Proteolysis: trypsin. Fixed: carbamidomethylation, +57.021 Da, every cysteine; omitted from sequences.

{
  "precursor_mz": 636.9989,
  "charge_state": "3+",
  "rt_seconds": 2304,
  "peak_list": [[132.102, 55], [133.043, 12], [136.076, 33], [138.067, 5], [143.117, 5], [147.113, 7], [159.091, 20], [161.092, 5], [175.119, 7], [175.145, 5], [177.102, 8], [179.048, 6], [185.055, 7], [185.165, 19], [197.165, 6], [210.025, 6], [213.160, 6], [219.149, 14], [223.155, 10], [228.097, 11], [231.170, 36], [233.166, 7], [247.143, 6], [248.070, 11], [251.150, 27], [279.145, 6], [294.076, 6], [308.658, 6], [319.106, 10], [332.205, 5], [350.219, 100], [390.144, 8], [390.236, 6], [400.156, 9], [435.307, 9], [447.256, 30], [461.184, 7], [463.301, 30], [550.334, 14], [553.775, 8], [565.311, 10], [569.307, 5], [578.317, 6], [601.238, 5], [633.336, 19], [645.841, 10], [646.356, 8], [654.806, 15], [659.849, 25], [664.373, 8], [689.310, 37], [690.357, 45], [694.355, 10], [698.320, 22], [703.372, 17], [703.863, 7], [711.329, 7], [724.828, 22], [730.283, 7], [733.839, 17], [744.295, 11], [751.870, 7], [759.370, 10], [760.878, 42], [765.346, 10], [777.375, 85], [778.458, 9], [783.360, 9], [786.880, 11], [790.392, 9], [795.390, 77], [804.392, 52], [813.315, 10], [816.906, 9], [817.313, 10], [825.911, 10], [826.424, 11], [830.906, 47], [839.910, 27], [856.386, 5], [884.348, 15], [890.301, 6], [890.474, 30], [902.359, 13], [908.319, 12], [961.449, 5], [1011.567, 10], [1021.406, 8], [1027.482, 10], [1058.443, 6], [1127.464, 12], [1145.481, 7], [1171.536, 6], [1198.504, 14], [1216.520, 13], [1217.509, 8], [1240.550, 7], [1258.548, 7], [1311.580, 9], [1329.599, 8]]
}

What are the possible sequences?
- VIHLSNLPHSGYSDSAVL [almost certain]

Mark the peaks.
132.102 -> y1 | 136.076 -> Imm-Y | 185.165 -> a2 | 213.160 -> b2 | 223.155 -> internal IH-CO | 231.170 -> y2 | 251.150 -> internal IH | 332.205 -> b3-H2O | 350.219 -> b3 | 435.307 -> a4 | 463.301 -> b4 | 550.334 -> b5 | 569.307 -> b11-H2O^2+ | 578.317 -> b11^2+ | 659.849 -> b12^2+ | 664.373 -> b6 | 694.355 -> b13-H2O^2+ | 703.372 -> b13^2+ | 751.870 -> b14-H2O^2+ | 760.878 -> b14^2+ | 795.390 -> b15-H2O^2+ | 804.392 -> b15^2+ | 830.906 -> b16-H2O^2+ | 839.910 -> b16^2+ | 1011.567 -> b9